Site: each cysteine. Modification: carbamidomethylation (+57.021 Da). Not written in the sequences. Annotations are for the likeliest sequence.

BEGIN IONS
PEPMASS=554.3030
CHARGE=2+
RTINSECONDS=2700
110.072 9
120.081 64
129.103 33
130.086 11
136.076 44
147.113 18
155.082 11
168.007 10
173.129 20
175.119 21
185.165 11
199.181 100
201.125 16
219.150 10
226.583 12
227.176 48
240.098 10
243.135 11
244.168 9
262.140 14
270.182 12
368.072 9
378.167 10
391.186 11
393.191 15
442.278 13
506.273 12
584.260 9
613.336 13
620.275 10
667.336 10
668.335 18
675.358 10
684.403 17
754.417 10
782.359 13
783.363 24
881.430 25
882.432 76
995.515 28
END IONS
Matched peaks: y1 (147.113), y2 (262.140), y3 (391.186), y5 (667.336), y6 (782.359), y7 (881.430), b2 (227.176), y1-H2O (129.103), y1-NH3 (130.086), a2 (199.181), VDY internal (378.167), immonium Y (136.076)
Putative IDs: {"ILVDYLQ(deam)DK": "secure"}
Mods: deamidation on Q7
Chemical formula: C51H82N10O17
Precursor error: +5.0 ppm
Bond coverage: 6 of 8
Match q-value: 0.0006
Order not shown by the fragments: Y5-L6

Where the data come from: Taxon: Arabidopsis thaliana. Experimental condition: strain: Col-0; genotype: wild type; treatment: 15N metabolic labelling. Enzymatic digestion was performed using trypsin. Fragmentation: HCD; instrument: Orbitrap Exploris 240.